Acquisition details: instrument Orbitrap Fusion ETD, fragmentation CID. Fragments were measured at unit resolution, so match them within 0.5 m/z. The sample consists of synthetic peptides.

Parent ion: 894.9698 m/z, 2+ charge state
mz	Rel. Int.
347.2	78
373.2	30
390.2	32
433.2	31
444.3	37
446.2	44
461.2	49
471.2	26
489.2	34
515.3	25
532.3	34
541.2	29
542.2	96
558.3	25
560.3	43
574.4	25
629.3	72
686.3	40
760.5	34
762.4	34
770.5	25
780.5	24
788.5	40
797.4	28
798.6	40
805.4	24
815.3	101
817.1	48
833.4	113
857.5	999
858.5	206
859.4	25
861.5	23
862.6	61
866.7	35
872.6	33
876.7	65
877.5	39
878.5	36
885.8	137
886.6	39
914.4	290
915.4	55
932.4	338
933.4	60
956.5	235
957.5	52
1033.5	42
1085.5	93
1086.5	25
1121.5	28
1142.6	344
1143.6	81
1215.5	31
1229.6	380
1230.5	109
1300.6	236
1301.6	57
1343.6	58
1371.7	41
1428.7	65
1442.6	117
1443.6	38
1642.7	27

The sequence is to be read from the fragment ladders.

The precursor m/z of 894.9698 at charge 2+ translates to a neutral mass of 1787.925 Da.

Take water plus a proton (19.018) as the start and read the y series from the C-terminus:
y ion 347.2: +328.2 = a gap, left open
y ion 446.2: +99.0 = V
y ion 574.4: +128.2 = K/Q
y ion 760.5: +186.1 = W
y ion 857.5: +97.0 = P
y ion 956.5: +99.0 = V
y ion 1085.5: +129.0 = E
y ion 1142.6: +57.1 = G
y ion 1229.6: +87.0 = S
y ion 1300.6: +71.0 = A
y ion 1371.7: +71.1 = A
y ion 1428.7: +57.0 = G
Delta (MH+ - last y): 360.2 = a gap, left open

The b series goes from the N-terminus, and its starting value is a proton (1.007):
b ion 489.2: +488.2 = a gap, left open
b ion 560.3: +71.1 = A
b ion 833.4: +273.1 = tentatively C(+57.02) + L/I, or S + W, order unknown
b ion 932.4: +99.0 = V
b ion 1215.5: +283.1 = tentatively P + W, order unknown
b ion 1343.6: +128.1 = K/Q
b ion 1442.6: +99.0 = V
b ion 1642.7: +200.1 = tentatively A + E, or L/I + S, or T + V, order unknown
Going from the last b ion to the whole peptide (MH+ minus water): 128.2 = K/Q

Putting the steps together: {360.2}GAASGEVPW(K/Q)V{200.1}(K/Q). This is not a full sequence.

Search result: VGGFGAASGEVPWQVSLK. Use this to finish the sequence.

- VGGF: calculated 360.180, observed 360.2
- SL: calculated 200.116, observed 200.1
Its calculated mass is 1787.921 Da, and the precursor gives 1787.925.

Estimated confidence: confident, 99%
Peak assignments:
| m/z | ion |
|---|---|
| 347.2 | y3 |
| 390.2 | a5 |
| 446.2 | y4 |
| 461.2 | a6 |
| 471.2 | b6-H2O |
| 489.2 | b6 |
| 532.3 | a7 |
| 542.2 | b7-H2O |
| 560.3 | b7 |
| 574.4 | y5 |
| 629.3 | b8-H2O |
| 686.3 | b9-H2O |
| 760.5 | y6 |
| 788.5 | y15 2+ |
| 805.4 | a10 |
| 815.3 | b10-H2O |
| 817.1 | y16 2+ |
| 833.4 | b10 |
| 857.5 | y7 |
| 858.5 | y7 13C |
| 885.8 | precursor-H2O 2+ |
| 914.4 | b11-H2O |
| 915.4 | b11-H2O 13C |
| 932.4 | b11 |
| 933.4 | b11 13C |
| 956.5 | y8 |
| 957.5 | y8 13C |
| 1085.5 | y9 |
| 1086.5 | y9 13C |
| 1142.6 | y10 |
| 1143.6 | y10 13C |
| 1215.5 | b13 |
| 1229.6 | y11 |
| 1230.5 | y11 13C |
| 1300.6 | y12 |
| 1301.6 | y12 13C |
| 1343.6 | b14 |
| 1371.7 | y13 |
| 1428.7 | y14 |
| 1442.6 | b15 |
| 1443.6 | b15 13C |
| 1642.7 | b17 |